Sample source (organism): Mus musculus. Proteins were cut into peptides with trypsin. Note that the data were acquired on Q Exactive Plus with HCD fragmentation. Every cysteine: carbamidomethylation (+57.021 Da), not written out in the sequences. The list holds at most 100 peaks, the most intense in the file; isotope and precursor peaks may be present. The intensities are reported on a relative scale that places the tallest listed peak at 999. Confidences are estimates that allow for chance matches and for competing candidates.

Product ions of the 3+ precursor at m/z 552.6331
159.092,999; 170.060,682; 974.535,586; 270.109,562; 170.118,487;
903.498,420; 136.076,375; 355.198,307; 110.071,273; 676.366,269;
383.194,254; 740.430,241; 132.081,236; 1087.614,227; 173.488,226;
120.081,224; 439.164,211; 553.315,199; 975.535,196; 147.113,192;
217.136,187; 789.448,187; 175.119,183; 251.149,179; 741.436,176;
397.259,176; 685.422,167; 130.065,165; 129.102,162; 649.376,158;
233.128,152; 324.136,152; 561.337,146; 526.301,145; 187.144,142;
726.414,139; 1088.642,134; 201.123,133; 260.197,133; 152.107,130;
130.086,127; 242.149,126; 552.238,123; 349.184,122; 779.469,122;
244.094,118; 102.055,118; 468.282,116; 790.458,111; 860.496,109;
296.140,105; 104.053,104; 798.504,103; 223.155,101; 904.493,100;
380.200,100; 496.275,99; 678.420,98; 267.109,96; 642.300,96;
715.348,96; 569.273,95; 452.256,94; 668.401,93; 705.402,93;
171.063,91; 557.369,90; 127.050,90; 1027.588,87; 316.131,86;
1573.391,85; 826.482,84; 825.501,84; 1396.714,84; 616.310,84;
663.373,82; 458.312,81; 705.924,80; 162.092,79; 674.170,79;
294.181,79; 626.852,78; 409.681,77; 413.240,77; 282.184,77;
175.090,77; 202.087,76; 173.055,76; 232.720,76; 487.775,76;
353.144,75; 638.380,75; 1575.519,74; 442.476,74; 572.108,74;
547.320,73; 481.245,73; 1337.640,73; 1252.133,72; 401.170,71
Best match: WPGDILAYK[+86.0368]EHLK, probability 0.90
Mods: hydroxyisobutyrylation on K9; Elemental formula: C79H118N18O21; Bond coverage: 8 of 12; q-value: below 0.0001; Taxon: Mus musculus; Measured neutral mass: 1654.877 Da; Order not shown by the fragments: W1-I5
Peak labels:
* 147.113 = y1 +K
* 260.197 = y2 +L
* 397.259 = y3 +H
* 526.301 = y4 +E
* 740.430 = y5 +K[+86.0368]
* 903.498 = y6 +Y
* 452.256 = y6²⁺
* 974.535 = y7 +A
* 487.775 = y7²⁺
* 1087.614 = y8 +L
* 569.273 = b5
* 1396.714 = b11
* 129.102 = y1-H2O
* 130.086 = y1-NH3
* 649.376 = y10-H2O²⁺
* 726.414 = y12-H2O²⁺
* 270.109 = internal-PGD
* 383.194 = internal-PGDI
* 413.240 = internal-DILA
* 481.245 = internal-K[+86.0368]EH
* 496.275 = internal-PGDIL
* 102.055 = immonium E
* 110.071 = immonium H
* 136.076 = immonium Y
* 159.092 = immonium W
* 741.436 = y5 13C
* 975.535 = y7 13C